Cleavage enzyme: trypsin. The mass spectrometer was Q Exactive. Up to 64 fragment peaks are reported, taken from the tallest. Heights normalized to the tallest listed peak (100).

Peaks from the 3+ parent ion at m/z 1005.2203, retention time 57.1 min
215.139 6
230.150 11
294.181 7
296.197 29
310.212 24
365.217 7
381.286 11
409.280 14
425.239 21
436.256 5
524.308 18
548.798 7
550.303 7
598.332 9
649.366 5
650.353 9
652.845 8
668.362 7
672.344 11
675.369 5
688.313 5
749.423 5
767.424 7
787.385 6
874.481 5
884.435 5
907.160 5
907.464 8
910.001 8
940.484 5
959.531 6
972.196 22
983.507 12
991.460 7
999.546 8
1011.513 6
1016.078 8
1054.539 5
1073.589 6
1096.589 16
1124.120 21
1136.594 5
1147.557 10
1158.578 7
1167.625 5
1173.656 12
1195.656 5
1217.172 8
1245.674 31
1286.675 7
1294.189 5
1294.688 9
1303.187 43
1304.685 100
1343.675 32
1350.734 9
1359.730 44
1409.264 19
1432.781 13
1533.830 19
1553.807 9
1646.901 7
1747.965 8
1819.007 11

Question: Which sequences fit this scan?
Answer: VPVLDGSVTDLVATLTKPATKEEVNAAFK
Estimated probability: 0.99

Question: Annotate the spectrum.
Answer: 215.139 (int TL), 230.150 (int TK), 294.181 (y2), 296.197 (b3), 310.212 (int PVL), 365.217 (y3), 381.286 (a4), 409.280 (b4), 425.239 (int PVLD), 436.256 (y4), 524.308 (b5), 550.303 (y5), 649.366 (y6), 650.353 (b7-H2O), 652.845 (y12^2), 668.362 (b7), 749.423 (b8-H2O), 767.424 (b8), 874.481 (y16^2), 910.001 (y17^2), 959.531 (y18^2), 972.196 (y28^3), 983.507 (b10), 999.546 (p-NH3^3), 1016.078 (y19^2), 1073.589 (y20^2), 1096.589 (b11), 1124.120 (y21^2), 1136.594 (y10), 1173.656 (y22^2), 1195.656 (b12), 1217.172 (y23^2), 1245.674 (y24^2), 1286.675 (y12-H2O), 1294.189 (y25-H2O^2), 1294.688 (y25-NH3^2), 1303.187 (y25^2), 1304.685 (y12), 1350.734 (y26-H2O^2), 1359.730 (y26^2), 1409.264 (y27^2), 1432.781 (y13), 1533.830 (y14), 1646.901 (y15), 1747.965 (y16), 1819.007 (y17)
Apparently also in the isolation window: EIVDPLPVGVALDAAC[Carbamidomethyl]GTGR/2 at m/z 1005.52, with 991.460 (y10), 1147.557 (y12), 1343.675 (y14), 1553.807 (y16)